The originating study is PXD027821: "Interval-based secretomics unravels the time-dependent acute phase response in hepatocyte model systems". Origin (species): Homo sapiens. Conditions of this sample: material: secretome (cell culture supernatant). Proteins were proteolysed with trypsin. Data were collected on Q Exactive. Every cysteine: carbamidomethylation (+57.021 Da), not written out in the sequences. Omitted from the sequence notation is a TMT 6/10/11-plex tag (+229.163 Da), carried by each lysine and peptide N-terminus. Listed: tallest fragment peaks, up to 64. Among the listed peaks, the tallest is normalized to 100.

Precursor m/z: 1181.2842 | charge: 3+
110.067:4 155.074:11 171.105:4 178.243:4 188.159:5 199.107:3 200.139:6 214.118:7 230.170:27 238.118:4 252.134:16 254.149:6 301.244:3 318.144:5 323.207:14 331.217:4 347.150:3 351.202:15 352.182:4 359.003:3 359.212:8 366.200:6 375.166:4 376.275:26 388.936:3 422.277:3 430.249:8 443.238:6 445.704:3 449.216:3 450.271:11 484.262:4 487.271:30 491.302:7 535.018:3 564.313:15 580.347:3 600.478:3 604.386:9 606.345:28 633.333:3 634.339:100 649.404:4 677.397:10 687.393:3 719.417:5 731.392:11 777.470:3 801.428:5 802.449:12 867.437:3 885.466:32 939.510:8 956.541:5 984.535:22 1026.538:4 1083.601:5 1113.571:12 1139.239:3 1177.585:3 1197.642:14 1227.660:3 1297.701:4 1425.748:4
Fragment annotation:
634.34 → b(4)
885.47 → b(7)
487.27 → b(3)
606.35 → a(4)
230.17 → tag ion
376.28 → y(1)
984.54 → b(8)
252.13 → internal PPG
351.20 → y(4)-H2O(2+)
564.31 → internal PPGVVN
1197.64 → b(10)
802.45 → y(5)-CH4SO
1113.57 → y(8)-CH4SO
731.39 → b(5)
450.27 → internal PPGVV
604.39 → y(3)
359.21 → b(1)
430.25 → b(2)
939.51 → y(6)-CH4SO
214.12 → internal VN
491.30 → y(2)
254.15 → internal PGV
1083.60 → b(9)
719.42 → y(4)
318.14 → internal PGY
956.54 → a(8)
1425.75 → y(12)-CH4SO
1026.54 → y(7)-CH4SO
1297.70 → y(10)-CH4SO
331.22 → a(1)
375.17 → internal PGYG
580.35 → internal PGVVNI
199.11 → internal PT
Best hit: EAGFPPGVVNIVPGYGPTAGAAISSHM(+15.99)DIDK [90%]
Chemical formula: C153[13C]8H251N37[15N]2O48S
Theoretical neutral mass: 3540.8329 Da
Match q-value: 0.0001
Source protein: Aldehyde dehydrogenase 1A1 (ALDH1A1, P00352)
Location: 211-241